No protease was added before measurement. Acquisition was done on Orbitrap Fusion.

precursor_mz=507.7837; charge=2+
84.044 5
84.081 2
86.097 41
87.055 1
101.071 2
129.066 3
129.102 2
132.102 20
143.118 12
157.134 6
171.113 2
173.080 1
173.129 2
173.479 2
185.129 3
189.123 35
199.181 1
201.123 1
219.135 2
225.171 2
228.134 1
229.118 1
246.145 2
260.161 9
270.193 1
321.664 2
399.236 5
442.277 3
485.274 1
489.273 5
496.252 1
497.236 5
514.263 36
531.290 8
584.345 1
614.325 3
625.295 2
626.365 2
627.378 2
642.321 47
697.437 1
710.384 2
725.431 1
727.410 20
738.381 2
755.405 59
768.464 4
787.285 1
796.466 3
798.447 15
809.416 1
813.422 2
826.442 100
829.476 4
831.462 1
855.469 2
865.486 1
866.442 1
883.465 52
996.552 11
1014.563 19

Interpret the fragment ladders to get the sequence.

The neutral mass calculated from the precursor m/z 507.7837 and charge 2+ is 1013.553 Da.

Beginning at water plus a proton (19.018), read the y ions from the C-terminus:
y1 132.102: +113.084 = L/I
y2 189.123: +57.021 = G
y3 260.161: +71.038 = A
Intact peptide (MH+) less the final y ion: 754.40 = a gap of unknown composition

The b ions, taken from the N-terminus, build up from a proton (1.007):
b2 270.193: +269.186 = possibly L/I + R (order not shown)
b3 399.236: +129.043 = E
b4 514.263: +115.027 = D
b5 642.321: +128.058 = Q
b6 755.405: +113.084 = L/I
b7 826.442: +71.037 = A
b8 883.465: +57.023 = G
From: last b ion; to: whole peptide (MH+ - H2O); difference: 113.08 = L/I

These steps get as far as <269.186>EDQLAGL, leaving the gaps open. Mass does not tell L from I, so L stands for either.

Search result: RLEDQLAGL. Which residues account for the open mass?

269.186 Da is RL, whose residues add up to 269.185.
Calculated mass 1013.551 Da; observed 1013.553 Da.

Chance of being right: 99%
Peak labels:
  84.04 immonium E-H2O
  86.10 immonium L/I
  101.07 immonium Q
  129.07 internal-AG
  132.10 y1
  157.13 internal-LA-CO
  171.11 y2-H2O
  185.13 internal-LA
  189.12 y2
  260.16 y3
  270.19 b2
  321.66 b5^2+
  399.24 b3
  496.25 b4-H2O
  497.24 b4-NH3
  514.26 b4
  614.33 a5
  625.30 b5-NH3
  642.32 b5
  727.41 a6
  738.38 b6-NH3
  755.41 b6
  798.45 a7
  809.42 b7-NH3
  826.44 b7
  855.47 a8
  866.44 b8-NH3
  883.47 b8
  1014.56 precursor